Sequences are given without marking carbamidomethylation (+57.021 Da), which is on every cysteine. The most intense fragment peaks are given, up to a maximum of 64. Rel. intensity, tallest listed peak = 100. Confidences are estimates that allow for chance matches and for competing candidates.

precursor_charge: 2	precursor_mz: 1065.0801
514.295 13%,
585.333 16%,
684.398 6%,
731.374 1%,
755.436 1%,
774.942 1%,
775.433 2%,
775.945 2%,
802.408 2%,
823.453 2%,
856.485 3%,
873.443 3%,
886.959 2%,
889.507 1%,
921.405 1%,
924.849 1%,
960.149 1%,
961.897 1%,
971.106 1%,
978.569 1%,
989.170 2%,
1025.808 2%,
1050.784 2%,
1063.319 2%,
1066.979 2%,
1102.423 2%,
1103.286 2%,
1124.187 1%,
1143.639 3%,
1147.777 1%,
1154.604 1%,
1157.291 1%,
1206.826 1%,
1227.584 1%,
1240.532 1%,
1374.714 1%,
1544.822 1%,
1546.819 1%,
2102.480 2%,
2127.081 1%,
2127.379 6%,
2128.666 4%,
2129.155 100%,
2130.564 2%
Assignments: 514.295 y4, 585.333 y5, 684.398 y6, 731.374 b8, 755.436 y7, 775.945 y15-H2O²⁺, 802.408 b9, 856.485 y8, 873.443 b10, 1143.639 y10, 1374.714 b14, 1544.822 b16, 2129.155 precursor
Top candidate: DFLAGGVAAAISK(+72.02)TAVAPIER
Match confidence: 0.40
Precursor neutral mass: 2128.146 Da

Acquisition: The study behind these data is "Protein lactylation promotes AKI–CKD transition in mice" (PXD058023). The material is from Mus musculus. Sample details: material: kidney. Digest: trypsin. Mass spectrometer used: timsTOF Pro. The software merged each recognised isotope cluster into one peak at charge 1.